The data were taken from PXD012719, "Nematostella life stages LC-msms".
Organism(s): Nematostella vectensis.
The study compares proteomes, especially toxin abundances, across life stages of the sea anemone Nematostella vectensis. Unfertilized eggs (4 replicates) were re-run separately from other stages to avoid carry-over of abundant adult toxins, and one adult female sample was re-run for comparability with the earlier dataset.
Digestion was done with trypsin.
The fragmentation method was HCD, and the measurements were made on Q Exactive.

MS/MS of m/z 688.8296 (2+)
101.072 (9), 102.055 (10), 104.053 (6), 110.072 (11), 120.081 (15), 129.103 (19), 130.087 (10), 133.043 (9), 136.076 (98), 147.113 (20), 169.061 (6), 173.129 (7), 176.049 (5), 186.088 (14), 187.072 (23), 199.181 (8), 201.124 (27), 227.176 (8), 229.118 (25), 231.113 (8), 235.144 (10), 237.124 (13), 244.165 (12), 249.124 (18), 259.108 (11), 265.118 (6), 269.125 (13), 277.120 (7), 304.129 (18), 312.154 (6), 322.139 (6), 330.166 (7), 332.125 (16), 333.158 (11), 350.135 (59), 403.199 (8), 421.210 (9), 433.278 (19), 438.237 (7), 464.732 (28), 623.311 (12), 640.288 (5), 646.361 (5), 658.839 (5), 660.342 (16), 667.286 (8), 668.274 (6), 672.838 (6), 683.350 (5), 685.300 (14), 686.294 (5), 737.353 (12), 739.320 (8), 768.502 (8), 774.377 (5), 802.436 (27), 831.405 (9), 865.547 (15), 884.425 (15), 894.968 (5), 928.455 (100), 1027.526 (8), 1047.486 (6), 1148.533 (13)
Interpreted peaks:
147.113,y1
244.165,y2
660.342,y6
774.377,y7
831.405,y8
928.455,y9
464.732,y9^2
1027.526,y10
187.072,b2
350.135,b3
129.103,y1-H2O
130.087,y1-NH3
169.061,b2-H2O
332.125,b3-H2O
102.055,a1
322.139,a3
269.125,int(PGN)
104.053,imm. M
136.076,imm. Y
Proposed peptide: EGYVPGNPSTMPK
Assignment confidence: 99%
Mods: none | Molecular formula: C60H93N15O20S | Mass error: +0.3 ppm | Intensity explained: 49% | From protein: Uncharacterized protein (NEMVEDRAFT_v1g238573, A7RIM6) | Position in protein: 240-252 | Measured neutral mass: 1375.645 Da | Residues whose order the peaks leave open: E1-G2, P8-M11